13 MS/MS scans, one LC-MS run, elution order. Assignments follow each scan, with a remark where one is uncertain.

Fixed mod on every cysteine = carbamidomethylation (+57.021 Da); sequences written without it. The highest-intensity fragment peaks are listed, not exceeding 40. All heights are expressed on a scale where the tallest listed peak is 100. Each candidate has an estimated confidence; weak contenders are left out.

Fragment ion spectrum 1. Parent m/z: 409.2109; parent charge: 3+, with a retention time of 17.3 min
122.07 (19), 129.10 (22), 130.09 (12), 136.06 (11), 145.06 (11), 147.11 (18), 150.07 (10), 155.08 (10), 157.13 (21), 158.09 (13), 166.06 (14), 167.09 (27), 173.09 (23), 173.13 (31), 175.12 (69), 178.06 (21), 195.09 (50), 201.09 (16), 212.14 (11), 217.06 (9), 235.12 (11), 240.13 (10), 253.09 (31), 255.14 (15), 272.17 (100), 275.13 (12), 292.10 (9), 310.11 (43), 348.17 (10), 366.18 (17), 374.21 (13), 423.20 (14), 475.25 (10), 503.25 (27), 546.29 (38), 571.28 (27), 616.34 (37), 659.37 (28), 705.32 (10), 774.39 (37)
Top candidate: STYQSLVNSAR
Estimated confidence: 40%
Competing matches: none of these (prob. 60%)
What each peak is: y(1) = 175.12 | y(5) = 546.29 | y(6) = 659.37 | y(1)-NH3 = 158.09

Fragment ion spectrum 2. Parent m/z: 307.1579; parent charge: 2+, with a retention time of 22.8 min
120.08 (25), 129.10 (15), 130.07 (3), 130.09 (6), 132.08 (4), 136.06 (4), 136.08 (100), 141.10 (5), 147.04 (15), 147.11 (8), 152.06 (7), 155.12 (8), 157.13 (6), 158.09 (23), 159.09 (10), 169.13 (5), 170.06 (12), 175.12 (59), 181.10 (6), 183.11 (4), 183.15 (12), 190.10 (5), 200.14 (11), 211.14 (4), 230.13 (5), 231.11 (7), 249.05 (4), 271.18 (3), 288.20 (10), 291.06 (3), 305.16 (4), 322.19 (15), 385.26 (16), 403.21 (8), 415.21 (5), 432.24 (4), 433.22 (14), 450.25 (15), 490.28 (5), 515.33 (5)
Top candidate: no peptide assigned

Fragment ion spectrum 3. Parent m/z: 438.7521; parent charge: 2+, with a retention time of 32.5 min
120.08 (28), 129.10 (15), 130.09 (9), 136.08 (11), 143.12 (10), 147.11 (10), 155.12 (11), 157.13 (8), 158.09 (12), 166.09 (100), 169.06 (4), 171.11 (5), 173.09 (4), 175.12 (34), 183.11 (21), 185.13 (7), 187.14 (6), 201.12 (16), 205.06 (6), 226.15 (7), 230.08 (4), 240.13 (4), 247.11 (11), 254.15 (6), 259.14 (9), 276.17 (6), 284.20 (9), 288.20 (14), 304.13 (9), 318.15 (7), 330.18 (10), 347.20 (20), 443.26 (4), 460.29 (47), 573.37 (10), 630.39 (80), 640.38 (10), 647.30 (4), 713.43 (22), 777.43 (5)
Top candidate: no confident match

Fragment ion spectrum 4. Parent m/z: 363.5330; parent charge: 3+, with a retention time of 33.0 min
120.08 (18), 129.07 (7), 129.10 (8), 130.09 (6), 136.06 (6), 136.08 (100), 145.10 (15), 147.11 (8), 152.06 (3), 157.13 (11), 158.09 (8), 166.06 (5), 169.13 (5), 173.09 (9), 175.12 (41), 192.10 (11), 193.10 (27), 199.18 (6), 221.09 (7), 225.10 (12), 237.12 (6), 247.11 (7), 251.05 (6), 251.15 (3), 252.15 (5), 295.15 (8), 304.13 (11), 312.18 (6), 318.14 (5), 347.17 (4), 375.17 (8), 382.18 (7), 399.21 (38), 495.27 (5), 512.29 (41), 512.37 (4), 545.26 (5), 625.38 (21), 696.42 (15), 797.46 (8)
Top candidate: unidentified

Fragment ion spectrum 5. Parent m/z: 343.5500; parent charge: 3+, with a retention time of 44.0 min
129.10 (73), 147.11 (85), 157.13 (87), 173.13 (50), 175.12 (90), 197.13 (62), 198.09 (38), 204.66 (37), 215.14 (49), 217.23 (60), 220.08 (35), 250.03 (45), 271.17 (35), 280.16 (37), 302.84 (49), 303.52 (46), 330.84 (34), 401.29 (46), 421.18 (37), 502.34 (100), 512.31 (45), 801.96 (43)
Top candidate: no reliable match

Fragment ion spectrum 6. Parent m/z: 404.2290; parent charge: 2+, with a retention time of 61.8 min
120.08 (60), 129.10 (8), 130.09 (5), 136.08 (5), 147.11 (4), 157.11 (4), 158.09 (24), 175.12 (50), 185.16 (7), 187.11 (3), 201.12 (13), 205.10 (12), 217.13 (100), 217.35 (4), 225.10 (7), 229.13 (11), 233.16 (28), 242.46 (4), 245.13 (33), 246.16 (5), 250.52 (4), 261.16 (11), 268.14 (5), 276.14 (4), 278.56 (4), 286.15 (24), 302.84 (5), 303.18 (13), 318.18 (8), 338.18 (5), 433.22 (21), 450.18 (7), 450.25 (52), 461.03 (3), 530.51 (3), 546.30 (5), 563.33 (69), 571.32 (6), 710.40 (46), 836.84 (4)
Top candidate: no reliable match

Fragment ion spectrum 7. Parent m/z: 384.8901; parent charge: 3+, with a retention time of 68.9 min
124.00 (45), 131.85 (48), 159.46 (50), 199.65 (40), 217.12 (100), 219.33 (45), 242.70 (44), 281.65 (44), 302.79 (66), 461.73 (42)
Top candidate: no confident match

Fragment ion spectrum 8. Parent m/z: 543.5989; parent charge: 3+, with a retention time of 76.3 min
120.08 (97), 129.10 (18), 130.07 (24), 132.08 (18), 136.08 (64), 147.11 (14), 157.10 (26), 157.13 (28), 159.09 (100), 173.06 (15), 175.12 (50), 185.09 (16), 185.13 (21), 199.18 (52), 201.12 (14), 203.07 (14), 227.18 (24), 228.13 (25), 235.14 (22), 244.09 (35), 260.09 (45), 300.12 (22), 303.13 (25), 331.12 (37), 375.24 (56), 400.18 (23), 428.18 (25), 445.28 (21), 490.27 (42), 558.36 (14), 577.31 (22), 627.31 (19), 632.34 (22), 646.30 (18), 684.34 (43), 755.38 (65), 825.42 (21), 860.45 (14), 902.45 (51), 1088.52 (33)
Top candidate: PSDGAIWFAGHDISR
Estimated confidence: 90%
Competing matches: -
Mass error: +0.3 ppm
What each peak is: immonium W = 159.09 | immonium F = 120.08 | y(7) = 755.38 | y(3) = 375.24 | y(8) = 902.45 | y(1) = 175.12 | int SDG = 260.09 | y(6) = 684.34 | y(4) = 490.27 | int SDGA = 331.12 | int DGA = 244.09 | y(9) = 1088.52 | int AI-CO = 157.13 | a(2) = 157.10 | b(5) = 428.18 | a(5) = 400.18 | b(3) = 300.12 | int AI = 185.13 | y(5) = 627.31 | b(2) = 185.09 | int DG = 173.06 | int SD = 203.07 | int IS = 201.12

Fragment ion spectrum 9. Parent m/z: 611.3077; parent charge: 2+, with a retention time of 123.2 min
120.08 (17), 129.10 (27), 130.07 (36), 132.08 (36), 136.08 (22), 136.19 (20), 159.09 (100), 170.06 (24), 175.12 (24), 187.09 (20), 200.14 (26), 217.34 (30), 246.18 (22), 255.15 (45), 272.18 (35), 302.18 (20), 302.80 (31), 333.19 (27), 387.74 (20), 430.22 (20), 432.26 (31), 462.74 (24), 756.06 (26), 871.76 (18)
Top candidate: none found

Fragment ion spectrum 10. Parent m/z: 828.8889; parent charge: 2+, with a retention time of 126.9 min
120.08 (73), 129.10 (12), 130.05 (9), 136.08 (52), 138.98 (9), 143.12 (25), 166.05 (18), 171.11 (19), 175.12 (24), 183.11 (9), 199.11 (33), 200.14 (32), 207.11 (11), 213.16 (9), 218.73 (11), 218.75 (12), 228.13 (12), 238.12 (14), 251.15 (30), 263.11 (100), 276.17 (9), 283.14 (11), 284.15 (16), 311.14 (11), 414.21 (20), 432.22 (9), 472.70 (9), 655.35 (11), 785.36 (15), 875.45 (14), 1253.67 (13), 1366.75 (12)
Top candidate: no peptide assigned

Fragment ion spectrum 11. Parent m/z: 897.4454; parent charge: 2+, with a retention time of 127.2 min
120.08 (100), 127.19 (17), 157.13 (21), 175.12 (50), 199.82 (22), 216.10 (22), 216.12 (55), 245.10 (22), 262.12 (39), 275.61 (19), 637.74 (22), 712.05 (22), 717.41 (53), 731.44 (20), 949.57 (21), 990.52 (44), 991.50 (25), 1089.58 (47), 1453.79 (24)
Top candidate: unassigned

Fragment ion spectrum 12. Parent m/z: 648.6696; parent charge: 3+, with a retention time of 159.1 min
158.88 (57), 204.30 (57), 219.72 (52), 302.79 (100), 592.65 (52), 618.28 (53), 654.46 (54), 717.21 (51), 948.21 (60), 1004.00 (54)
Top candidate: unknown

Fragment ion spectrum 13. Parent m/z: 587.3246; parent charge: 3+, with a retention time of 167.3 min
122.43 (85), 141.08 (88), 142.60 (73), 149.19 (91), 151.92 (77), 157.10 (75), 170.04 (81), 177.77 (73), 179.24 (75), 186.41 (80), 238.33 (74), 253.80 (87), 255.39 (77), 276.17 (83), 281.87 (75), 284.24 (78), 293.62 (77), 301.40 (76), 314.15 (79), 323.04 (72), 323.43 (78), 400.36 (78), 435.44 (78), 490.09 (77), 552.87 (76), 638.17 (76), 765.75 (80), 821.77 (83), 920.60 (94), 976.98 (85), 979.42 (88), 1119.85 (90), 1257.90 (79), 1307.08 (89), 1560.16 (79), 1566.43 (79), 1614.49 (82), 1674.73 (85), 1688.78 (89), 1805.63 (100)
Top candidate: unidentified

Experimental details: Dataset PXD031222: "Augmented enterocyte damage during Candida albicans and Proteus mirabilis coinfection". Species listed for the study: Candida albicans and Proteus mirabilis HI4320. Conditions of this sample: strain: HI4320; medium: KBM cell culture medium; treatment: none (unconditioned medium); time: 5 h. The digestion used trypsin. Data were collected on Q Exactive HF.